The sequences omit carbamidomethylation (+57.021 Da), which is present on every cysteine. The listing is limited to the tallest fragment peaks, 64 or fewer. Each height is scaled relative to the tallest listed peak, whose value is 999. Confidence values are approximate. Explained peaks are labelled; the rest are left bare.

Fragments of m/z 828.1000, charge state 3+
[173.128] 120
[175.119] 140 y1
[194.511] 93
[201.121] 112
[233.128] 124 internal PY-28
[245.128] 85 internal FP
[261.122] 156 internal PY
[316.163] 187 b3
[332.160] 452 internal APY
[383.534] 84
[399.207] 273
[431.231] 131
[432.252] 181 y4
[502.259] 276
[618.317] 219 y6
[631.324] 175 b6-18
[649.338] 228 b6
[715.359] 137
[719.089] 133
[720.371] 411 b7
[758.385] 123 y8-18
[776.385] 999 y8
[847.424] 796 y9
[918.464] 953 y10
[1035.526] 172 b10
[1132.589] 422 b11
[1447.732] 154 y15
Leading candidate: FAPYAVAPAFPFATLAAGTGETGVR [0.90]
Modifications: none; Formula: C117H172N28O32; Monoisotopic mass: 2481.2692 Da; Intensity explained: 81%; Bonds covered: 11 of 24; Source protein: Protease prsW family protein (TGGT1_215010, S7UQI3); Residues: 698-722; Species: Toxoplasma gondii; Precursor neutral mass: 2481.278 Da

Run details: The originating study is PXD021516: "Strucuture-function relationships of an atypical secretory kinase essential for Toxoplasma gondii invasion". The sample was taken from Toxoplasma gondii GT1. Toxoplasma gondii tachyzoites with the rhoptry kinase RON13 knocked down were compared with parental parasites. RON4 was immunoprecipitated and analysed by mass spectrometry to study the RON complex. The study aims to show how RON13 affects phosphorylation and invasion. The peptides result from digestion with trypsin. The instrument used was Q Exactive Plus.